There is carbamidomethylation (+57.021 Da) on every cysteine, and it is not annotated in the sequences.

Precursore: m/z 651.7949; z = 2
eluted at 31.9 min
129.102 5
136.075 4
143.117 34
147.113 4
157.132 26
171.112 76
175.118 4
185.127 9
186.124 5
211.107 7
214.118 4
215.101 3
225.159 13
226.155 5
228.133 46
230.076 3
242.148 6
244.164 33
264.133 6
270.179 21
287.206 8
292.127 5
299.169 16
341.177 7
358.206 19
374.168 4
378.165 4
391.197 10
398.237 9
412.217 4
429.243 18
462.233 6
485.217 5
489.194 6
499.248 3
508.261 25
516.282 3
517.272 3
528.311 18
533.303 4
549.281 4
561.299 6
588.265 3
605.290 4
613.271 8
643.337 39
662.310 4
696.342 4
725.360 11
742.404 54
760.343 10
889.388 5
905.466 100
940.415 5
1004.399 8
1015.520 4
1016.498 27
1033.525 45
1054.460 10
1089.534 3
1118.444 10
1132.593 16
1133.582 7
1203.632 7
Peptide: ALNDEFQM[Oxidation]YR (confidence 90%)
Modifications: oxidation on M8
Monoisotopic mass: 1301.5710 Da
Error: +3.2 ppm
Backbone bonds with an ion: 7 of 9
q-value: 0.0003
Protein match: Cell division cycle 5-like protein (cdc-5l, G5EFC4)
Location: 630-639
Taxon: Caenorhabditis elegans
Neutral mass: 1301.575 Da
Fragment assignments:
- a2, 157.132
- b3, 299.169
- y8, 1118.444
- y5, 760.343
- b2, 185.127
- y7, 1004.399
- y4, 613.271
- y7-CH4SO, 940.415
- y6, 889.388
- y3, 485.217
- y5-CH4SO, 696.342
- y1, 175.118
- imm Y, 136.075

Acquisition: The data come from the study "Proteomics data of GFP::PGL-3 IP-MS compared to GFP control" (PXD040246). This sample is of Caenorhabditis elegans origin. Experimental condition: material: embryos; treatment: heat stress (26 °C); extract: GFP-Trap immunoprecipitation. Enzyme used for proteolysis: trypsin. Data were collected with HCD fragmentation on Orbitrap Exploris 480.